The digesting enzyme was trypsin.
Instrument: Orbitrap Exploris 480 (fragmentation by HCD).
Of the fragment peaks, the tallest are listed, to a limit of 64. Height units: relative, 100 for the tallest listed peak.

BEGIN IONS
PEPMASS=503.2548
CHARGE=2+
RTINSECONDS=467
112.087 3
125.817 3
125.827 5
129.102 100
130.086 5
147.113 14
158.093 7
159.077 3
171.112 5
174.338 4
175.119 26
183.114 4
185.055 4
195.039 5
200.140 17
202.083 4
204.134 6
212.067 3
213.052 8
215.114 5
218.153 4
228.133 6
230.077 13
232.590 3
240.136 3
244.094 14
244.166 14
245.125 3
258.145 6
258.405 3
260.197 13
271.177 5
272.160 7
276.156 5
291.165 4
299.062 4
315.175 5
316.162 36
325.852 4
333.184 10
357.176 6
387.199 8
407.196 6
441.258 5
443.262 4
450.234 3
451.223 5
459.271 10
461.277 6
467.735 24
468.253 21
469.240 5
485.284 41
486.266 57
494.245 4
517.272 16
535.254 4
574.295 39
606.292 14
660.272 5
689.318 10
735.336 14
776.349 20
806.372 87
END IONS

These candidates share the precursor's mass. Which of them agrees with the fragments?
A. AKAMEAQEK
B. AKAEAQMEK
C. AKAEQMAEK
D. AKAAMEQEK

Which one? B, AKAEAQMEK. Per candidate, the matched b and y ions number 7 for A, 10 for B, 8 for C and 7 for D.

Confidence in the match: 0.99
Peak annotations: 129.102 = y1-H2O, 130.086 = y1-NH3, 147.113 = y1, 183.114 = b2-NH3, 200.140 = b2, 258.145 = y2-H2O, 271.177 = b3, 276.156 = y2, 407.196 = y3, 467.735 = y8²⁺, 494.245 = precursor-H2O²⁺, 535.254 = y4, 606.292 = y5, 735.336 = y6, 806.372 = y7
Likely co-fragmented peptide: DNSDGPSASR, charge 2, m/z 503.22; its peaks: 175.119 = y1, 230.077 = b2, 517.272 = y5, 574.295 = y6, 689.318 = y7, 776.349 = y8